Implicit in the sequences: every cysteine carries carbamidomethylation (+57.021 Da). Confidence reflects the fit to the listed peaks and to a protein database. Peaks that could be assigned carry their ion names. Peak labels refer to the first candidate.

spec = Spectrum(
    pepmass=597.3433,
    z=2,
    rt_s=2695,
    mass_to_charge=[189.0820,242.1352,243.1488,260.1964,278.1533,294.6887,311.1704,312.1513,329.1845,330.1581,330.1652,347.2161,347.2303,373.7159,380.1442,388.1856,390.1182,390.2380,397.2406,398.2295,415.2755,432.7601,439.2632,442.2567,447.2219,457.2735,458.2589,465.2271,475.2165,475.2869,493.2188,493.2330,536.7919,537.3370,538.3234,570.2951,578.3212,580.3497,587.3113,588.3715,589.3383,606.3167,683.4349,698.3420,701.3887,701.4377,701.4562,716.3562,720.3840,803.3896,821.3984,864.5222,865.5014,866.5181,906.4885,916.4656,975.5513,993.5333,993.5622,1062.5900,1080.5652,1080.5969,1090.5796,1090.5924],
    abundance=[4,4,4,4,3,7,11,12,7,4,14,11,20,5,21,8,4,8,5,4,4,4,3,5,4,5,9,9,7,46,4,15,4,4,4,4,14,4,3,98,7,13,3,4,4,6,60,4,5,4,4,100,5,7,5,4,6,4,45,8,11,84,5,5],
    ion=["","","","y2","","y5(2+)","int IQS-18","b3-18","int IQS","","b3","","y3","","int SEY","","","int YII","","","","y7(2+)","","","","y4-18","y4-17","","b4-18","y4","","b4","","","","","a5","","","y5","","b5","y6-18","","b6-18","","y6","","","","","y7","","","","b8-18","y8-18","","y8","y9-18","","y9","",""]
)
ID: LSEYIIQSLK (0.99)
PTMs: none
Formula: C55H92N12O17
Calculated monoisotopic mass: 1192.6703 Da
Intensity explained: 77%
Bonds covered: 8 of 9
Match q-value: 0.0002
Protein: Uncharacterized protein (NEF87_004662, A0ABY6HXX8)
Organism: Candidatus Lokiarchaeum
Neutral mass: 1192.672 Da

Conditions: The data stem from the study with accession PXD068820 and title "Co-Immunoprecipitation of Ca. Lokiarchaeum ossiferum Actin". The origin of the sample is Candidatus Lokiarchaeum ossiferum. The sample: material: formaldehyde-crosslinked cell lysate; treatment: anti-Lokiactin antibody pull-down; extract: immunoprecipitation, on-bead digest. Proteins were cut into peptides with trypsin. MS used: timsTOF HT.